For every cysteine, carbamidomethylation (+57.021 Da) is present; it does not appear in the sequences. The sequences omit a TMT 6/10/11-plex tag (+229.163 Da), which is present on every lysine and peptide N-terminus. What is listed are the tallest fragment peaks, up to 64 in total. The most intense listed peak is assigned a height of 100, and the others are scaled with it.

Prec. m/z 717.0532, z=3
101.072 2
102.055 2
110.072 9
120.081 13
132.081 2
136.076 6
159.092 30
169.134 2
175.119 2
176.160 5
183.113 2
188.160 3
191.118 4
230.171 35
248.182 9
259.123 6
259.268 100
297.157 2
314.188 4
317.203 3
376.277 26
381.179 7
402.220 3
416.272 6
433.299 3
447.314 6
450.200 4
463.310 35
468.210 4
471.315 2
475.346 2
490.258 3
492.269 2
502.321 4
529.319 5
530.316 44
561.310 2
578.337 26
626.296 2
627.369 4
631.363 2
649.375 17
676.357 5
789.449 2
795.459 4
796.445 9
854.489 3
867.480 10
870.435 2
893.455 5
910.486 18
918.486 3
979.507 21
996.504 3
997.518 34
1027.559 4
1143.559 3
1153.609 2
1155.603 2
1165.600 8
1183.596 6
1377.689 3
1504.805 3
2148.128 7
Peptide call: SVNPPADSWVAFAN[+0.9840]SK
Confidence in the match: 99%
Molecular formula: C92[13C]8H151N21[15N]2O29; Calculated mass: 2148.1257 Da; Matched intensity: 60%; Bond coverage: 14 of 15; Protein: UPF0637 protein YktB (yktB, Q45498); Organism: Bacillus subtilis; Order not fixed by the main ion series: P5-A6
Peak assignments:
530.316 → b3
230.171 → cleaved tag
463.310 → y2
997.518 → b8
159.092 → W immonium
376.277 → y1
578.337 → y3
979.507 → b8-H2O
910.486 → b7
649.375 → y4
120.081 → F immonium
867.480 → y6
796.445 → y5
381.179 → PPAD internal
1183.596 → b9
416.272 → b2
893.455 → b7-NH3
468.210 → PPADS internal
795.459 → b6
502.321 → a3
627.369 → b4
317.203 → b1
631.363 → y4-H2O
1155.603 → a9
561.310 → y3-NH3

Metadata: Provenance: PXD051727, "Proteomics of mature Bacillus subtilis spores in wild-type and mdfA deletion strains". The specimen is from Bacillus subtilis PY79. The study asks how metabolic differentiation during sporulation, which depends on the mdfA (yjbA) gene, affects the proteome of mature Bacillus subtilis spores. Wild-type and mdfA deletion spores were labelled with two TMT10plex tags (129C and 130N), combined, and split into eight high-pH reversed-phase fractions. The proteins underwent trypsin digestion. The instrument was Orbitrap Fusion.